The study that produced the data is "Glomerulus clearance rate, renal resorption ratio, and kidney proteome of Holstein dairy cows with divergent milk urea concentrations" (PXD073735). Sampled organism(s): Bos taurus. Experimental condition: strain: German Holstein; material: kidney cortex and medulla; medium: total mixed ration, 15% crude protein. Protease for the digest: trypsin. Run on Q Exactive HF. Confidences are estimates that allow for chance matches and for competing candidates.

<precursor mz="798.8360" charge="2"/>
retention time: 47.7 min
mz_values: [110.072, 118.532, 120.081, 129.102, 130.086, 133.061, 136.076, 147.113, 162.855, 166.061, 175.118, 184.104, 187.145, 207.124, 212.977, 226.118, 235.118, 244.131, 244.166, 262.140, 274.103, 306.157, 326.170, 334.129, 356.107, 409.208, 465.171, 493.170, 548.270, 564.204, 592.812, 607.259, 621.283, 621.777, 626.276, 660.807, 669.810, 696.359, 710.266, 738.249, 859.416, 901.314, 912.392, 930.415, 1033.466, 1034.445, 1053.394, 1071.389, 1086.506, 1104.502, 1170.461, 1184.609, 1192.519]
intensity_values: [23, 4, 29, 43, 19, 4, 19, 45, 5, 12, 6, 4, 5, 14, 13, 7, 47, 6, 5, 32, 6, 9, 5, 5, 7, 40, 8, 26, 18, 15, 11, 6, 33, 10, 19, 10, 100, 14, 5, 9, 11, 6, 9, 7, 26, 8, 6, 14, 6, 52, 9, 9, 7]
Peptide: [Formyl]-DDPHAC[Propionamide]YSTVFDK
How sure: 85%
Modified residues: formylation on the N-terminus and propionamide on C6
Elemental formula: C69H97N17O25S
Taxon: Bos taurus
Measured neutral mass: 1595.657 Da
Stretches of unproven order: D1-D2, S8-V10
Peak assignments: 110.072 = immonium H, 120.081 = immonium F, 129.102 = y1-H2O, 130.086 = y1-NH3, 136.076 = immonium Y, 147.113 = y1, 207.124 = internal-PH-CO, 235.118 = internal-PH, 244.131 = y2-H2O, 262.140 = y2, 306.157 = internal-PHA, 356.107 = b3, 409.208 = y3, 465.171 = a4, 493.170 = b4, 564.204 = b5, 621.283 = y10++, 660.807 = y11-H2O++, 669.810 = y11++, 696.359 = y6, 738.249 = b6, 859.416 = y7, 901.314 = b7, 1033.466 = y8, 1071.389 = b9-H2O, 1104.502 = y9, 1170.461 = b10-H2O